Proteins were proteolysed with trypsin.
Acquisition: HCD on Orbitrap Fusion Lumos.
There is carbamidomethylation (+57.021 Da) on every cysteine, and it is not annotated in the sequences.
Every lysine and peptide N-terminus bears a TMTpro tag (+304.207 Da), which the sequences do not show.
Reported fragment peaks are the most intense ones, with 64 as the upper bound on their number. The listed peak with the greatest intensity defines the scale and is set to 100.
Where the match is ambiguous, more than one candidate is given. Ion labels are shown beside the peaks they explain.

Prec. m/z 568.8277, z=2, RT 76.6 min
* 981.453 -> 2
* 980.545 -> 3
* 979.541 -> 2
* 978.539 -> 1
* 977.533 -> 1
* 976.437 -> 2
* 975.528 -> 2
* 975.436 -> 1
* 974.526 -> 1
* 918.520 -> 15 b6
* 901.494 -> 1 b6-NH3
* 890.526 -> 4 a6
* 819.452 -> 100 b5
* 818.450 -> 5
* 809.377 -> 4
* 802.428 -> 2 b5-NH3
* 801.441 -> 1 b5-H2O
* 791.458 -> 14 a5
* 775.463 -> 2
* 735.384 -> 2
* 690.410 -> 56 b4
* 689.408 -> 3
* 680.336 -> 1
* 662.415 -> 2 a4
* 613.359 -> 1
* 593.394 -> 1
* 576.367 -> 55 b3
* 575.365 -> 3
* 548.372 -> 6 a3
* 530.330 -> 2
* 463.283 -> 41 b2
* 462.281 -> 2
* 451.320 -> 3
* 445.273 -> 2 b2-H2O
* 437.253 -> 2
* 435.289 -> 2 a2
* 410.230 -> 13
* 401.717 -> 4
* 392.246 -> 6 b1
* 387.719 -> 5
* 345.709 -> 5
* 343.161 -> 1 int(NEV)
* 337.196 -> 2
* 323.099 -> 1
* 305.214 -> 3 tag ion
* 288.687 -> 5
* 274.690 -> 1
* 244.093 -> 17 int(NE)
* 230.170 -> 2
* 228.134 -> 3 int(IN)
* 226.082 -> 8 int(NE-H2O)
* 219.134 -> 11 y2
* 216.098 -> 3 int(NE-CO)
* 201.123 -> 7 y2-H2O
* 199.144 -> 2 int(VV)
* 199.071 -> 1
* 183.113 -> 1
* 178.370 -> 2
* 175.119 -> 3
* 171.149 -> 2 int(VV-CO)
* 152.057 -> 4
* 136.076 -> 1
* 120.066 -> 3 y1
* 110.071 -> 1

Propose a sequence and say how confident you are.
{"SAINEVVT": "firm, 99%"}

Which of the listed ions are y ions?
y1 and y2.

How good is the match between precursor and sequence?
Compared with the calculated m/z (568.8277), the error amounts to -0.1 ppm.

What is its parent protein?
Large ribosomal subunit protein eL31 (Rpl31, P62900), residues 15 to 22.

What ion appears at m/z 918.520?
For m/z 918.520, the assignment is b6: the first 6 residues (SAINEV), charge 1+.